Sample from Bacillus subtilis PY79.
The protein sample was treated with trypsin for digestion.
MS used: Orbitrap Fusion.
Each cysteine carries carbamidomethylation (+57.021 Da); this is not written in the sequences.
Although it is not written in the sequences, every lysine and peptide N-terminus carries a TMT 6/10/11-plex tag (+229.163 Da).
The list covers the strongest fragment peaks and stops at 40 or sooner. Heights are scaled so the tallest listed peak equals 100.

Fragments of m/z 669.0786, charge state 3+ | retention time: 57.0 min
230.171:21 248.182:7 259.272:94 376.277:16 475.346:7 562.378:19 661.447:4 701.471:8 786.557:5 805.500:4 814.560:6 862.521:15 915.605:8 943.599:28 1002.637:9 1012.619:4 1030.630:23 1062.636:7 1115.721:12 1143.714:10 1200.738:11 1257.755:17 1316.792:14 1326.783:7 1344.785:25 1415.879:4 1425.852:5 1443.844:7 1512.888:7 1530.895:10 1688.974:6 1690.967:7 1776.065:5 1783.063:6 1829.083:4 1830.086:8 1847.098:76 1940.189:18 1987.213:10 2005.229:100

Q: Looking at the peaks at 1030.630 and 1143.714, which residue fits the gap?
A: Here the gap is 113.084, a match for leucine or isoleucine (L/I) with its residue mass of 113.084.

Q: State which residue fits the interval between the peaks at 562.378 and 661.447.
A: Between the peaks lies a gap of 99.069, matching valine (V), for which the residue mass is 99.068.

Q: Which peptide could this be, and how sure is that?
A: NKLESLGGSVSVK [0.99]

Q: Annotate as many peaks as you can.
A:
y1: 376.277
y2: 475.346
y3: 562.378
y4: 661.447
y6: 805.500
y7: 862.521
y9: 1062.636
b2: 701.471
b3: 814.560
b4: 943.599
b5: 1030.630
b6: 1143.714
b7: 1200.738
b8: 1257.755
b9: 1344.785
b11: 1530.895
b5-H2O: 1012.619
b9-H2O: 1326.783
b10-H2O: 1425.852
b11-H2O: 1512.888
a3: 786.557
a4: 915.605
a5: 1002.637
a6: 1115.721
a9: 1316.792
precursor: 2005.229
whole tag: 230.171

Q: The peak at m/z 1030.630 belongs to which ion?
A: m/z 1030.630 is identified as b5, representing the first 5 residues (NKLES), charge 1+.

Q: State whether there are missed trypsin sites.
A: 1 found, after K2.

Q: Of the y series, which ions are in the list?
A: y1, y2, y3, y4, y6, y7 and y9.